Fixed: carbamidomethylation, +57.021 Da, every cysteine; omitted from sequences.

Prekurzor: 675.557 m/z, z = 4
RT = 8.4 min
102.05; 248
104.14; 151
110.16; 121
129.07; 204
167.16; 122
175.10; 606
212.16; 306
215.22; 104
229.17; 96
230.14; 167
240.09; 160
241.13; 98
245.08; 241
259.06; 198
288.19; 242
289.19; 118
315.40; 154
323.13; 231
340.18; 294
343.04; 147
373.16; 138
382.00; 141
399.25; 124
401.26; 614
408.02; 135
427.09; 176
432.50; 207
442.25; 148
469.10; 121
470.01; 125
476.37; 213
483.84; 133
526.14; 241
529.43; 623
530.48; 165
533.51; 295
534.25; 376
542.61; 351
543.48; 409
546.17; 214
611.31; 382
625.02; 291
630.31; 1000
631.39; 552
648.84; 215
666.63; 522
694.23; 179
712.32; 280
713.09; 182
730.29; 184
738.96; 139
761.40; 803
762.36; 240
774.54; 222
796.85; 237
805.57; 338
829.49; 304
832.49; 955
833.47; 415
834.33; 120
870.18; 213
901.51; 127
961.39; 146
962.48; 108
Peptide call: EKDSPHM(ox)QDPNQADEEAMTQIIR
Confidence: very high
Modified residues: oxidation on M7
Molecular formula: C109H175N33O43S2
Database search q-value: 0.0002
Precursor neutral mass: 2698.199 Da
Ion assignments: 630.31 is y5, 832.49 is y7, 761.40 is y6, 529.43 is y4, 401.26 is y3, 175.10 is y1, 833.47 is y7 13C, 542.61 is b9(2+), 805.57 is b14(2+), 712.32 is b12(2+), 102.05 is a1, 288.19 is y2, 762.36 is y6 13C, 870.18 is b15(2+), 694.23 is b6, 230.14 is a2, 530.48 is y4 13C, 240.09 is b2-18, 104.14 is imm. M, 738.96 is b13-18(2+), 373.16 is b3, 110.16 is imm. H

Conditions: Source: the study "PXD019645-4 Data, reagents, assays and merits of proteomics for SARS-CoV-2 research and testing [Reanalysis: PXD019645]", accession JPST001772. Protein digestion was performed with trypsin. The experiment used Orbitrap Fusion Lumos as its mass spectrometer. MS2 resolution: low (0.5 m/z tolerance).